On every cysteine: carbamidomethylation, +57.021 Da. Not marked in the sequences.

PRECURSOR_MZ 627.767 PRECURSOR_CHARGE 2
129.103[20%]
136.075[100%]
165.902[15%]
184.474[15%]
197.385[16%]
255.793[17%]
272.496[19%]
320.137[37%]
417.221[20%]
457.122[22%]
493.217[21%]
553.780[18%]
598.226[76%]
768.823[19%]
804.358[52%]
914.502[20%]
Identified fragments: y7 at 804.358 | b3 +[Gln->pyro-Glu]-QAH at 320.137 | y1-H2O at 129.103
Possible peptides:
- [Gln->pyro-Glu]-QAHMMGPDQEK: 60%
Neutral mass: 1253.519 Da

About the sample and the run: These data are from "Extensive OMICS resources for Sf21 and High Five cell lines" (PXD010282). Species in the dataset: Spodoptera frugiperda and Trichoplusia ni. Recorded for this sample: strain: High Five; material: cells; extract: tryptic peptides, high pH reversed-phase prefractionated; method: MaxQuant Andromeda peak list, HCD FTMS. Enzyme used for proteolysis: trypsin. These are deconvoluted peaks, so an ion of higher charge, the precursor included, can appear at its 1+ m/z.